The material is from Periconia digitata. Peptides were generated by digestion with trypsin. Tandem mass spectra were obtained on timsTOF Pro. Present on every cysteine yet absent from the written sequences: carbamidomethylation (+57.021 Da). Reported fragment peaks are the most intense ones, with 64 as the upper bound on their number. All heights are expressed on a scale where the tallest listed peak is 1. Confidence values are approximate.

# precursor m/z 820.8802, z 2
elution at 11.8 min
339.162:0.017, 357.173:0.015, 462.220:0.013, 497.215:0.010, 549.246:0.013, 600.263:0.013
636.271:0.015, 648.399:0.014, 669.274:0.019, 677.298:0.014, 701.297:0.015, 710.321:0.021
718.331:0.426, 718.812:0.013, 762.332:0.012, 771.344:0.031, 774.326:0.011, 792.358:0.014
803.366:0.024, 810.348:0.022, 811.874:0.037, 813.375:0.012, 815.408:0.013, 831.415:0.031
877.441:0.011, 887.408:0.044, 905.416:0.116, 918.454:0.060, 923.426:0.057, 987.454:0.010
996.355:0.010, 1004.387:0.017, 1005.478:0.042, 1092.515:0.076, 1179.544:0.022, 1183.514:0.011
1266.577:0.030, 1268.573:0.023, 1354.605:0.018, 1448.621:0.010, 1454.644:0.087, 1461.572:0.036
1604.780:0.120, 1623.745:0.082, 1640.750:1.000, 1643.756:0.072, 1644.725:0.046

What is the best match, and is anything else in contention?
{"VSTSSSSSSLPSEETR": "99%"}

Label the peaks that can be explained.
718.331 y6; 831.415 y7 +L; 918.454 y8 +S; 1005.478 y9 +S; 1092.515 y10 +S; 1179.544 y11 +S; 1266.577 y12 +S; 677.298 y13++ +S; 1454.644 y14 +T; 771.344 y15++ +S; 462.220 b5; 549.246 b6 +S; 636.271 b7 +S; 810.348 b9 +SS; 923.426 b10 +L; 701.297 y6-NH3; 987.454 y9-H2O; 718.812 y14-H2O++; 762.332 y15-H2O++; 357.173 b4-H2O; 905.416 b10-H2O; 1448.621 b15-H2O; 811.874 p-H2O++; 1640.750 p

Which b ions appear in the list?
b5, b6, b7, b9 and b10.

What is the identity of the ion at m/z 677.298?
You are looking at y13++ at m/z 677.298, which corresponds to the last 13 residues (SSSSSSLPSEETR), charge 2+.